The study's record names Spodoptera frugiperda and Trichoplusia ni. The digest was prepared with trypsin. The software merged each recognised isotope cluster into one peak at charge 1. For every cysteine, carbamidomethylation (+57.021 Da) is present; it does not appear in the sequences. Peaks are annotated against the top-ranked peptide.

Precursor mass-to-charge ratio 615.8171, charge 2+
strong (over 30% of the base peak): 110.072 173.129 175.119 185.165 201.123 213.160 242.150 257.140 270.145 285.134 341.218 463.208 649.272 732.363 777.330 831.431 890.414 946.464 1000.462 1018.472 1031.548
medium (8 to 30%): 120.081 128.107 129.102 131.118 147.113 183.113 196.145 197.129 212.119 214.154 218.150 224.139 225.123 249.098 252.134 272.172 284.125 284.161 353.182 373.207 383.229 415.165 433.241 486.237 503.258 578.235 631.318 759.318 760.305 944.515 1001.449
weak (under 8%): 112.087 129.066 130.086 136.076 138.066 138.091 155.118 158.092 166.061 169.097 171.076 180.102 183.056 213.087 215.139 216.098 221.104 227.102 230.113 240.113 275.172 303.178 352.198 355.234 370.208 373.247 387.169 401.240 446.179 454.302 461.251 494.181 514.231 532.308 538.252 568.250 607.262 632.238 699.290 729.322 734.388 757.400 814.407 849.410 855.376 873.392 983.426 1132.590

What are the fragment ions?
y1 +R (175.12), y2 +Q (303.18), y3 +C (463.21), y4 +D (578.24), y5 +A (649.27), y6 +Q (777.33), y7 +L (890.41), y8 +Q (1018.47), b2 +VL (213.16), b3 +Q (341.22), b4 +L (454.30), y1-NH3 (158.09), y3-NH3 (446.18), y6-H2O (759.32), y6-NH3 (760.31), y7-NH3 (873.39), y8-H2O (1000.46), y8-NH3 (1001.45), a2 (185.17), LQL internal (355.23), QLQ internal (370.21), immonium R-NH3 (112.09)

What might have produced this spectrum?
VLQLQADCQR
ID confidence: secure, 99%
Lower-ranked matches: none

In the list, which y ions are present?
y1, y2, y3, y4, y5, y6, y7 and y8.

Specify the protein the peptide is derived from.
Citron rho-interacting kinase isoform X1 (LOC118274719, A0A9R0DCT7, Spodoptera frugiperda), residues 575 to 584.

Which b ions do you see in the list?
b2, b3 and b4.